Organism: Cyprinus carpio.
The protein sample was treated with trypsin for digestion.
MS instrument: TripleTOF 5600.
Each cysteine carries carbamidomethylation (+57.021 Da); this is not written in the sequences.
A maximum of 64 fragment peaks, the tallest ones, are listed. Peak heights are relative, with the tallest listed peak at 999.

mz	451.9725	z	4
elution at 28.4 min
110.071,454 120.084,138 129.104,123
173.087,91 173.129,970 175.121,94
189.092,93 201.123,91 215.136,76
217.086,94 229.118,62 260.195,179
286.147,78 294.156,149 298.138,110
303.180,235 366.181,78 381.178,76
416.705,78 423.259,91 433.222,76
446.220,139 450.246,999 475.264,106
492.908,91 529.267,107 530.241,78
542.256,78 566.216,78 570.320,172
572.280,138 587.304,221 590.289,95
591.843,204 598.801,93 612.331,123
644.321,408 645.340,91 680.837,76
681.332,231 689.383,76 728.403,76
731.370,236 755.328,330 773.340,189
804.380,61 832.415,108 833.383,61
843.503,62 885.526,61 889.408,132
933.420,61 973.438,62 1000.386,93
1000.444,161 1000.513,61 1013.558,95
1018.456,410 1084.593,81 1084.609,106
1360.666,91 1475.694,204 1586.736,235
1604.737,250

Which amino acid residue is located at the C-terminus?
Arginine, symbol R.

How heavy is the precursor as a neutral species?
Take the m/z, subtract 1.00728, multiply what remains by 4, and you get 1803.861 Da.

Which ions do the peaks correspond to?
110.07	imm. H
173.13	a2+
175.12	y1+
201.12	b2+
286.15	y2-NH3+
294.16	y4++
303.18	y2+
366.18	y6++
416.71	y7++
433.22	y3-NH3+
450.25	y3+
587.30	y4+
644.32	y5+
680.84	y12++
832.42	y7+
1360.67	y12+
1475.69	y13+
1586.74	y14-H2O+
1604.74	y14+

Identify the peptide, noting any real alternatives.
SLEDSIRGDTSGHFQR 0.99